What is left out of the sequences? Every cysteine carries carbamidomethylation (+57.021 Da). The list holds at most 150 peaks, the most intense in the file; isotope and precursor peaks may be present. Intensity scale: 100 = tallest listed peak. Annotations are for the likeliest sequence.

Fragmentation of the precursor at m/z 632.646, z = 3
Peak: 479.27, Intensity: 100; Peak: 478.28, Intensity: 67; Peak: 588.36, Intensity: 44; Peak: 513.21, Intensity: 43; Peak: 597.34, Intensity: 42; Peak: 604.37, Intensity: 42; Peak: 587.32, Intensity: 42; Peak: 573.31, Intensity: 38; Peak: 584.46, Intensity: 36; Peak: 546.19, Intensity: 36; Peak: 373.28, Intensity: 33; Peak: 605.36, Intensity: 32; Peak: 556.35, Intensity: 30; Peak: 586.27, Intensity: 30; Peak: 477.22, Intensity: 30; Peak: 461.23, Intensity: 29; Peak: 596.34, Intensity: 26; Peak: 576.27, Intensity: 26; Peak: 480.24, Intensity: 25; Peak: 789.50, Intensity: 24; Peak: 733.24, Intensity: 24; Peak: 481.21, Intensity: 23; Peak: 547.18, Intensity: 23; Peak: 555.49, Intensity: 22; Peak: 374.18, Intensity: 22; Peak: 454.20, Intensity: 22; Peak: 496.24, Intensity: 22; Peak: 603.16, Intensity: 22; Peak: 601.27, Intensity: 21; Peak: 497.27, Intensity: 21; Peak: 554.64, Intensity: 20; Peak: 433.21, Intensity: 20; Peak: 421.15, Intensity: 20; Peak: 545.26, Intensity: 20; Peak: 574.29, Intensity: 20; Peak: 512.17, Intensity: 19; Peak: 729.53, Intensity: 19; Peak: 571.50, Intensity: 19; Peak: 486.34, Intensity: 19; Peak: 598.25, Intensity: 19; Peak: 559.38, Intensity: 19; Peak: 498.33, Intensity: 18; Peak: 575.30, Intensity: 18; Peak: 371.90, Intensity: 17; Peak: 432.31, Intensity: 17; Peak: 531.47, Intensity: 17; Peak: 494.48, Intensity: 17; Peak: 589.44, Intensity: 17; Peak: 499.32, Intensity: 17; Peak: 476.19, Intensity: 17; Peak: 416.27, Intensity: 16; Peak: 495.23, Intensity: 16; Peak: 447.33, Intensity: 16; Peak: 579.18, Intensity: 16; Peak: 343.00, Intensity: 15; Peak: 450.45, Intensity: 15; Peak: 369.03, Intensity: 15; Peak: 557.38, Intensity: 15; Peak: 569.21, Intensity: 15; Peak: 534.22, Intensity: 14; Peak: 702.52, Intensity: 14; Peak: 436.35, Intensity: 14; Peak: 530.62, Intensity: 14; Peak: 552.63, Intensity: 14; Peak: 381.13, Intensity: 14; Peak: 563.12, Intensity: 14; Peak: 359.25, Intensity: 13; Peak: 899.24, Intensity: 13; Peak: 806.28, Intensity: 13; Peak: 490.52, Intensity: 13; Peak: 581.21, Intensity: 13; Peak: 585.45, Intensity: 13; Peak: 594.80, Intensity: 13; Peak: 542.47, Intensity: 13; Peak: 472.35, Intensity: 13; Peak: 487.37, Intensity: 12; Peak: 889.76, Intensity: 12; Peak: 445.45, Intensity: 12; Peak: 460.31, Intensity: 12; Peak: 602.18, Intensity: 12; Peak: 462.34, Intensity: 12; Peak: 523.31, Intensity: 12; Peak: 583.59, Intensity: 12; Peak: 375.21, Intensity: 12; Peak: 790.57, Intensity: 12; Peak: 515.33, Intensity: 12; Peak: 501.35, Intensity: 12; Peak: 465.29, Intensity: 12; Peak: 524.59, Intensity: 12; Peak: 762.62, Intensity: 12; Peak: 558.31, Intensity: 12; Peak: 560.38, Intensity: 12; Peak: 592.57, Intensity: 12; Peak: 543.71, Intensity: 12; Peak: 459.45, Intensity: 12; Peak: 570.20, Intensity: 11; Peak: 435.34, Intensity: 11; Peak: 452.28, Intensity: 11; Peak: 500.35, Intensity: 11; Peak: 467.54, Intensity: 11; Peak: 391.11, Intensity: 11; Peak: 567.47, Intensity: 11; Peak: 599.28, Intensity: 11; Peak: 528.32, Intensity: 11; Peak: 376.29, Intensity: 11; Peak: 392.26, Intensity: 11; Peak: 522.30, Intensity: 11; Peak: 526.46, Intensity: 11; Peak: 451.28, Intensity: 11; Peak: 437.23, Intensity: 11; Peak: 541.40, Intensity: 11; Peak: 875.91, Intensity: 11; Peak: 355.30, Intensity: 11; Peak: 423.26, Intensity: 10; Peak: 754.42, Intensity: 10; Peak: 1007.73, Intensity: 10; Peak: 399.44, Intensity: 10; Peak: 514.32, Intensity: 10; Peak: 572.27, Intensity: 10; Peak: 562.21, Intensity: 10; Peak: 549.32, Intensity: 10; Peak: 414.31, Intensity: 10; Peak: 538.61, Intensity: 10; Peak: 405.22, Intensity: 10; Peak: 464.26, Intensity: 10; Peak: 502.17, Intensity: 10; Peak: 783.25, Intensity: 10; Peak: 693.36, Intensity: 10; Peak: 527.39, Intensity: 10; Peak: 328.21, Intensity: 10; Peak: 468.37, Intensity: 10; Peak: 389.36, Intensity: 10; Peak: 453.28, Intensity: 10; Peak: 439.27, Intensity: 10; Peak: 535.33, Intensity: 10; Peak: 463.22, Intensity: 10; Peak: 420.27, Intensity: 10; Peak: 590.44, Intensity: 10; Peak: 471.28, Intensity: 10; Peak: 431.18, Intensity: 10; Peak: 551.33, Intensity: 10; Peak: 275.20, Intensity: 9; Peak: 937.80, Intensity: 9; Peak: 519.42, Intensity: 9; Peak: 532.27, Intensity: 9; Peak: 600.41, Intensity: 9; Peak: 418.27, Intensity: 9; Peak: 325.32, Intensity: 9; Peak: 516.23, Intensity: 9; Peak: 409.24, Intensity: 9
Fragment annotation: 373.28: y3, 432.31: b4, 445.45: b8 2+, 486.34: y4, 573.31: y5, 584.46: y10 2+, 702.52: y6, 729.53: b7, 789.50: y7, 790.57: y7 13C
Peptide candidates:
1. VGKFPTVCAM(+15.99)SESLPEK [0.99]
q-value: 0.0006; Measured neutral mass: 1894.916 Da; Residues the ladder does not order: V1-F4, P5-V7, A9-M10, P15-K17

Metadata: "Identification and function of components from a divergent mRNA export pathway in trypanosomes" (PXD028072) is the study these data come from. Species: Trypanosoma cruzi Dm28c. Conditions of this sample: strain: Dm28c; genotype: wild type. The proteins were cleaved with trypsin. Run on LTQ Orbitrap XL ETD. Low-resolution MS/MS; allow 0.5 m/z on fragment masses.